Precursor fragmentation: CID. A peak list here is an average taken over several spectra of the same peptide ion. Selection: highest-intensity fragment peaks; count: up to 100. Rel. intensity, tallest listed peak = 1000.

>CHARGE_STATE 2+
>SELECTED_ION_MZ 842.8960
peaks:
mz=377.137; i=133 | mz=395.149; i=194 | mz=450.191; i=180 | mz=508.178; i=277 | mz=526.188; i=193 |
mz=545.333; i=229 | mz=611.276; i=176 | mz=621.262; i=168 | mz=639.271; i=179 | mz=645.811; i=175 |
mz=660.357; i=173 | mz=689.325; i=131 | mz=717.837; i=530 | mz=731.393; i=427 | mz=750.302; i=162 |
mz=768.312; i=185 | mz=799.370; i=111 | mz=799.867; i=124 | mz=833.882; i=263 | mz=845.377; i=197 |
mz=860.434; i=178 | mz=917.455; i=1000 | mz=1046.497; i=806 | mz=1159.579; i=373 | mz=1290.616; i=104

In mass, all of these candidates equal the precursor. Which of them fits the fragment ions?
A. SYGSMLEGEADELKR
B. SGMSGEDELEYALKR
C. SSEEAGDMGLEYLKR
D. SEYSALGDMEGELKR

Selected: A, SYGSMLEGEADELKR. The counts of b and y ions that match are 16 for A, 1 for B, 1 for C and 3 for D.

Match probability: 99%
Fragment matches:
  545.333 y4
  660.357 y5
  731.393 y6
  860.434 y7
  917.455 y8
  1046.497 y9
  1159.579 y10
  1290.616 y11
  645.811 y11^2
  689.325 y12^2
  717.837 y13^2
  799.370 y14^2
  395.149 b4
  526.188 b5
  639.271 b6
  768.312 b7
  377.137 b4-H2O
  508.178 b5-H2O
  621.262 b6-H2O
  750.302 b7-H2O
  611.276 a6
  833.882 precursor-H2O^2
  799.867 y14^2+i